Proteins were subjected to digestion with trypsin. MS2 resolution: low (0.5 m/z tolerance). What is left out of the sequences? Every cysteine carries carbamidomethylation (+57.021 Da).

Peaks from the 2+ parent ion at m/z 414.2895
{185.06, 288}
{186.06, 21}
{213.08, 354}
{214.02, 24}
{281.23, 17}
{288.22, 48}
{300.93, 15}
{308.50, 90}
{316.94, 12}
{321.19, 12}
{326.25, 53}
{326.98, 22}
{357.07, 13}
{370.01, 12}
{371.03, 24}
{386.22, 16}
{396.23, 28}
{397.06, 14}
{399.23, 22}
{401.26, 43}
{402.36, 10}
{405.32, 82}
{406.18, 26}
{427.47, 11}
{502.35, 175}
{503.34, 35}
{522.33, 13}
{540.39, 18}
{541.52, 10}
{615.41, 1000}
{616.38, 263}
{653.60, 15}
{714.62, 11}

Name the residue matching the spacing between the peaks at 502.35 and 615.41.
Peak-to-peak difference 113.06; matches leucine or isoleucine (L/I), residue mass 113.08.

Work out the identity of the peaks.
185.06 (a2), 213.08 (b2), 288.22 (y2), 308.50 (y5^2+), 326.25 (b3), 399.23 (a4), 401.26 (y3), 402.36 (y3 iso1), 405.32 (precursor-H2O^2+), 502.35 (y4), 503.34 (y4 iso1), 540.39 (b5), 615.41 (y5), 616.38 (y5 iso1)

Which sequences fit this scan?
LVITLIR
Assignment confidence: 0.99